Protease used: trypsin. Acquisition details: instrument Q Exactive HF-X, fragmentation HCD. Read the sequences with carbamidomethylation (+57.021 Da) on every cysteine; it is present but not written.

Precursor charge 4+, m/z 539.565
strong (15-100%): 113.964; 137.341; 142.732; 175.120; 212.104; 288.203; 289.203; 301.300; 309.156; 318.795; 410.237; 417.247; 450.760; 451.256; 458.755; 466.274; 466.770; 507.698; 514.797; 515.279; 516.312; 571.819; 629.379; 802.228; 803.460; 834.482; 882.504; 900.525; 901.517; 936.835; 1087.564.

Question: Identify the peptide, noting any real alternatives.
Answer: KNHLVEIPPNLPSSLVELR - high

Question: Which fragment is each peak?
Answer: 175.12 is y1, 212.10 is int PN, 288.20 is y2, 309.16 is int PPN, 417.25 is y3, 450.76 is y8^2, 466.27 is b8^2, 514.80 is b9^2, 516.31 is y4, 571.82 is b10^2, 803.46 is y7, 834.48 is b7, 882.50 is y8-H2O, 900.53 is y8